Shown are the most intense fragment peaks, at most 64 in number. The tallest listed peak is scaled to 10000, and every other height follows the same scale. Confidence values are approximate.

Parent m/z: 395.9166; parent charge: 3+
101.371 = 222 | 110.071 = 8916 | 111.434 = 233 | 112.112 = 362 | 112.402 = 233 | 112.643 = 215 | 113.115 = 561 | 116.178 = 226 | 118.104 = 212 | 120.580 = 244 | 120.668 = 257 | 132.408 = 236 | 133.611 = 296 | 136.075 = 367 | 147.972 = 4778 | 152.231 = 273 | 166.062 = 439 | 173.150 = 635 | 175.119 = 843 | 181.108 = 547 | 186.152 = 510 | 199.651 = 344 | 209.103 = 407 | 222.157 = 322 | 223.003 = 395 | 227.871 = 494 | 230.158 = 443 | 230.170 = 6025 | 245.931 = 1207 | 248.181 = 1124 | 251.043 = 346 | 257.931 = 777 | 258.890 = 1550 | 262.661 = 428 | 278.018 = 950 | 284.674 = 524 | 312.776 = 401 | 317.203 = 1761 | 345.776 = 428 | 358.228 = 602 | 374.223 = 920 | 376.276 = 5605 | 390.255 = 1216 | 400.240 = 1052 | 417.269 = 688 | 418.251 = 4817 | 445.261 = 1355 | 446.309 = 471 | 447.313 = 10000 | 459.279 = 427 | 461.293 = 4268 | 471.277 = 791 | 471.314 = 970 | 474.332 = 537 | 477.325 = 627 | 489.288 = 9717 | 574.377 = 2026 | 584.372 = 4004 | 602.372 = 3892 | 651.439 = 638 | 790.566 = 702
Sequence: [TMT6plex]-STAIHAK[TMT6plex] [98%]
Modifications: a TMT 6/10/11-plex tag on the N-terminus and a TMT 6/10/11-plex tag on K7
Calculated monoisotopic mass: 1184.7283 Da
Precursor error: -0.3 ppm
Explained intensity: 69%
Backbone bonds with an ion: 6 of 6
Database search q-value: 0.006
From protein: tRNA-uridine aminocarboxypropyltransferase 1 (DTWD1, A0A8C0T4D0)
Organism: Canis lupus
Precursor neutral mass: 1184.728 Da
Order not fixed by the main ion series: none
Peak assignments: {"447.313": "y(2)+", "489.288": "b(3)+", "110.071": "immonium H", "230.170": "cleaved tag", "376.276": "y(1)+", "418.251": "b(2)+", "461.293": "a(3)+", "584.372": "y(3)+", "602.372": "b(4)+", "574.377": "a(4)+", "317.203": "b(1)+", "390.255": "a(2)+", "400.240": "b(2)-H2O+", "471.277": "b(3)-H2O+", "181.108": "HA-CO internal", "209.103": "HA internal"}

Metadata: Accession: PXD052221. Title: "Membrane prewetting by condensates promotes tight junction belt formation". The analysed material came from Canis lupus familiaris. The sample: strain: MDCK-II. Protease for the digest: trypsin. The peptides were measured on Orbitrap Fusion Lumos.